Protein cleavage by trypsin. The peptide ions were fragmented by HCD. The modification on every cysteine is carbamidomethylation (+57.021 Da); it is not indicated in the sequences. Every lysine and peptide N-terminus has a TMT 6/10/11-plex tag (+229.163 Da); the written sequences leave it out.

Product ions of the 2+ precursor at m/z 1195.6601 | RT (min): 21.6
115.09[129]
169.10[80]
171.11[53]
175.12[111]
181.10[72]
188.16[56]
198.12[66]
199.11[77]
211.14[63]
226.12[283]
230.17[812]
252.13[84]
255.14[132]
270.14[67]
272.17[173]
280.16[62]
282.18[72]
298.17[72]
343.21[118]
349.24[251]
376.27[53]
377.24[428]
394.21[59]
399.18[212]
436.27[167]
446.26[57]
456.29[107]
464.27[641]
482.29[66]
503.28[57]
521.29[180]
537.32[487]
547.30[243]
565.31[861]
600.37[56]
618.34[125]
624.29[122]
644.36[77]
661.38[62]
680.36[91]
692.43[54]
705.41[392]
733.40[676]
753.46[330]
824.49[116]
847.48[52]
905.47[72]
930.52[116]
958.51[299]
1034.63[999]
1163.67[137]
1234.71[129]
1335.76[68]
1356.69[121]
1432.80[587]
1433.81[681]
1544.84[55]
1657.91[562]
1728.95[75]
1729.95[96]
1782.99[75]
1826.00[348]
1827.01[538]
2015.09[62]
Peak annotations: 175.12: y1 +R, 272.17: y2 +P, 343.21: y3 +A, 456.29: y4 +L, 753.46: y7 +PTV, 824.49: y8 +A, 1034.63: y10 +PL, 1163.67: y11 +E, 1234.71: y12 +A, 1335.76: y13 +T, 1432.80: y14 +P, 1657.91: y16 +PQ, 1728.95: y17 +A, 1826.00: y18 +P, 377.24: b1 +F, 464.27: b2 +S, 565.31: b3 +T, 733.40: b5 +PA, 958.51: b7 +PQ, 1356.69: b11, 255.14: y2-NH3, 446.26: b2-H2O, 547.30: b3-H2O, 644.36: b4-H2O, 349.24: a1, 436.27: a2, 537.32: a3, 705.41: a5, 930.52: a7, 169.10: internal PA, 171.11: internal TP-CO, 181.10: internal TP-H2O, 198.12: internal PQ-CO, 199.11: internal TP, 211.14: internal PL, 226.12: internal PQ, 252.13: internal TPA-H2O, 270.14: internal TPA, 280.16: internal PTV-H2O, 282.18: internal PLA, 298.17: internal PTV, 394.21: internal PAPQ, 399.18: internal PTAE, 482.29: internal PTVLA, 624.29: internal PQPTAE, 230.17: cleaved tag, 1433.81: y14 13C, 1729.95: y17 13C, 1827.01: y18 13C
Possible peptides:
1. FSTPAPQPTAEPLAPTVLAPR: 99%
Chemical formula: C107[13C]4H177N26[15N]O31 | Monoisotopic mass: 2389.3208 Da | Intensity explained: 91%